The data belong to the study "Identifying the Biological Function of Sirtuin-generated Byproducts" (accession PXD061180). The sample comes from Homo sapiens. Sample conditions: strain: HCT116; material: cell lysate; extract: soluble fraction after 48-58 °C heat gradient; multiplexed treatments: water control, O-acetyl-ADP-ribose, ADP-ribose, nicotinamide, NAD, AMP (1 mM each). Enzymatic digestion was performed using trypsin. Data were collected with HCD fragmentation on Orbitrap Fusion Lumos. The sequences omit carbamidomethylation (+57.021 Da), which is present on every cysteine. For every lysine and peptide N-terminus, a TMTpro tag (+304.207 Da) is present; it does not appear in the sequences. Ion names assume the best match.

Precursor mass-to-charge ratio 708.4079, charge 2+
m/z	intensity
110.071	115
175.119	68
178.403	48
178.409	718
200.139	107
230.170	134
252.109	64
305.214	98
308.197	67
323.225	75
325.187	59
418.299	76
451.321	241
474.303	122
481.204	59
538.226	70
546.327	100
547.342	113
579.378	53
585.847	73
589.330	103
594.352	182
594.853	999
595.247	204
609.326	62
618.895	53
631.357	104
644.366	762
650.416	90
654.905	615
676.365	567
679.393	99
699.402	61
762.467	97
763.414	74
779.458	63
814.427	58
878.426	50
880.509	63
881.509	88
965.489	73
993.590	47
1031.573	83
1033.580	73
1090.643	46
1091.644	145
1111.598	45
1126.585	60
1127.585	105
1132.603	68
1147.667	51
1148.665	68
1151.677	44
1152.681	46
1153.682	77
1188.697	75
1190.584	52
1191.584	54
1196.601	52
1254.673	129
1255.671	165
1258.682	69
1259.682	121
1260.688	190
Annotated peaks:
y1	451.321
b2	547.342
b4	763.414
b6	965.489
p-18^2+	699.402
cleaved tag	305.214
ID: EISEAMK (0.45) / other (0.55)
Observed mass: 1414.801 Da